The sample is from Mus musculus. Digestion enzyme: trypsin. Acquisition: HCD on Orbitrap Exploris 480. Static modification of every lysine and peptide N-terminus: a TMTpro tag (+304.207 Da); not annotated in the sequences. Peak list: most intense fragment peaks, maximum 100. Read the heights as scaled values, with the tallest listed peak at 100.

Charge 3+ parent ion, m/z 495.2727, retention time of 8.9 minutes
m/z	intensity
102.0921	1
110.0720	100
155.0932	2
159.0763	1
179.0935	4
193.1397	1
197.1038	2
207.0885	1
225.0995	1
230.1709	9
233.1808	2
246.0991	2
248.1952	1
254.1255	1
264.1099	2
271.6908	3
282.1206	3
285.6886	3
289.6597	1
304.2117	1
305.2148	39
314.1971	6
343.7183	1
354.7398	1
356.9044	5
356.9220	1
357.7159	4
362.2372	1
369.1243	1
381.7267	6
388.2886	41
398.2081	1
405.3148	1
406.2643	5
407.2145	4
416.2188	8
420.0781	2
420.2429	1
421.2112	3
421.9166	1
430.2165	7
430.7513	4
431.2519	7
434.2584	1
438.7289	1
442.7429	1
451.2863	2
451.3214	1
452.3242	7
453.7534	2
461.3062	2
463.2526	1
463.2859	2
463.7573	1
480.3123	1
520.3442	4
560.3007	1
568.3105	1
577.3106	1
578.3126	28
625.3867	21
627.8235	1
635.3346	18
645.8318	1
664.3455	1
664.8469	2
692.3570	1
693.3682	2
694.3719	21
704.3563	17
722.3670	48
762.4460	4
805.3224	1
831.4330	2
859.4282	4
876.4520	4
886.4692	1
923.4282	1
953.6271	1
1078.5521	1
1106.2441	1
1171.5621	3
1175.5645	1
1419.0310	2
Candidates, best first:
1. TGDGSHKSS [99%]
Calculated monoisotopic mass: 1482.7924 Da
Error: +2.6 ppm
Intensity explained: 67%
Bonds covered: 6 of 8
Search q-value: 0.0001
Order taken from the database: K7-S9
Matched peaks: {"110.0720": "Imm-H", "197.1038": "int. SH-28", "207.0885": "int. SH-18", "225.0995": "int. SH", "264.1099": "int. GSH-18", "282.1206": "int. GSH", "305.2148": "whole tag", "381.7267": "y4^2", "406.2643": "b1", "421.2112": "b6-18^2", "430.2165": "b6^2", "453.7534": "y6^2", "463.2859": "b2", "520.3442": "int. KS", "560.3007": "b3-18", "578.3126": "b3", "625.3867": "y3", "635.3346": "b4", "694.3719": "a5", "704.3563": "b5-18", "722.3670": "b5", "762.4460": "y4", "831.4330": "a6", "859.4282": "b6", "1078.5521": "y8"}